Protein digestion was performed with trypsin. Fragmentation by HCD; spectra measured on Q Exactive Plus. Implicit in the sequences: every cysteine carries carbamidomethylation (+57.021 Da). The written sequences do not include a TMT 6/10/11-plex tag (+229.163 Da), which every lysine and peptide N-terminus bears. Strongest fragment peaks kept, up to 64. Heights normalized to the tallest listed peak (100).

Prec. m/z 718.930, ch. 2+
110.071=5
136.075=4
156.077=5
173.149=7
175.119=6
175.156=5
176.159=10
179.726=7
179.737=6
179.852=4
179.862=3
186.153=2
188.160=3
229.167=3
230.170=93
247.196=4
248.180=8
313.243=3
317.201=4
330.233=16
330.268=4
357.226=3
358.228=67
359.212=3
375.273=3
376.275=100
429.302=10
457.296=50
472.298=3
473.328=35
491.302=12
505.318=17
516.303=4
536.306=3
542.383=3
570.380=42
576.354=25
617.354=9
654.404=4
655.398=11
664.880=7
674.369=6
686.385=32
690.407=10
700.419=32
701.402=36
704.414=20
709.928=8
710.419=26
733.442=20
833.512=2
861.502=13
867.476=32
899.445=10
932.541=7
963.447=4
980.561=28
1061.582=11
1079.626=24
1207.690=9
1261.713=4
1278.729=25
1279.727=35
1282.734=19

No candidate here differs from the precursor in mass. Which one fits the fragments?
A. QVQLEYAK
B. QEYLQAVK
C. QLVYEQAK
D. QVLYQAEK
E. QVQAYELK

D

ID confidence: 99%
Peaks accounted for:
y1: 376.275
y2: 505.318
y3: 576.354
y4: 704.414
y5: 867.476
y6: 980.561
y7: 1079.626
b1: 358.228
b2: 457.296
b3: 570.380
b4: 733.442
b5: 861.502
b6: 932.541
b7: 1061.582
a1: 330.233
a2: 429.302
a3: 542.383
a5: 833.512
prec-H2O++: 709.928
prec-NH3++: 710.419
imm Y: 136.075
cleaved tag: 230.170